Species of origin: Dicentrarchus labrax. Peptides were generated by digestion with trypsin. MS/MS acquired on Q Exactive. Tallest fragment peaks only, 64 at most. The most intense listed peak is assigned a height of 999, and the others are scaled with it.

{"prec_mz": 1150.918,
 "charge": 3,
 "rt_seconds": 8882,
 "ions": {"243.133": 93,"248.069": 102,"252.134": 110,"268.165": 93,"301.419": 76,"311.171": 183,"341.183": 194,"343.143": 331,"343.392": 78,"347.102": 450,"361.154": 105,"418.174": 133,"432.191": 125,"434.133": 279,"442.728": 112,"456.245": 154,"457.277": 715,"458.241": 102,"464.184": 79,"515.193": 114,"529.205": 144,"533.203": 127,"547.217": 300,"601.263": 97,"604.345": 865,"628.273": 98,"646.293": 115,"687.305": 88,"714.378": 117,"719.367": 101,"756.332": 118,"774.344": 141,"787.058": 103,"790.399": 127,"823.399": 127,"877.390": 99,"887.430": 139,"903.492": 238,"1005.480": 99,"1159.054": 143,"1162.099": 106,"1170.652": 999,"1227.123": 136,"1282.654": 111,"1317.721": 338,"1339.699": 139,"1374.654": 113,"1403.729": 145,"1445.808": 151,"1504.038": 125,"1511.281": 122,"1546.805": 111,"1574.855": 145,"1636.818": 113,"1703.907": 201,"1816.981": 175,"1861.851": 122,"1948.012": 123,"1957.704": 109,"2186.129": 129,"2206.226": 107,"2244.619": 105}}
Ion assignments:
ion	m/z
int LE	243.133
int SC[+57.0215]	248.069
int PGI	268.165
int PNV	311.171
b3-H2O	343.143
int C[+57.0215]AD	347.102
b3	361.154
b4	432.191
int SC[+57.0215]AD	434.133
int DVQL	456.245
y4	457.277
int FPNV	458.241
b5-H2O	529.205
b5	547.217
y5	604.345
b6-H2O	628.273
b6	646.293
y6	719.367
b7-H2O	756.332
b7	774.344
y7	790.399
b8	887.430
y8	903.492
y11	1170.652
y22^2	1282.654
y12	1317.721
y13	1445.808
y14	1574.855
y15	1703.907
y16	1816.981
y17	1948.012
Call: LSC[+57.0215]ADVQLLEC[+57.0215]TLMLEEKFPGILADFPNVK
Certainty: high
Formula: C154H248N36O47S3
Theoretical neutral mass: 3449.7285 Da
Explained intensity: 67%
Protein match: Glutathione S-transferase (gsta.1, A0A8C4DC55)
Position in protein: 149-178
Order not shown by the fragments: L1-C3, L9-L13, P20-I22, P27-K30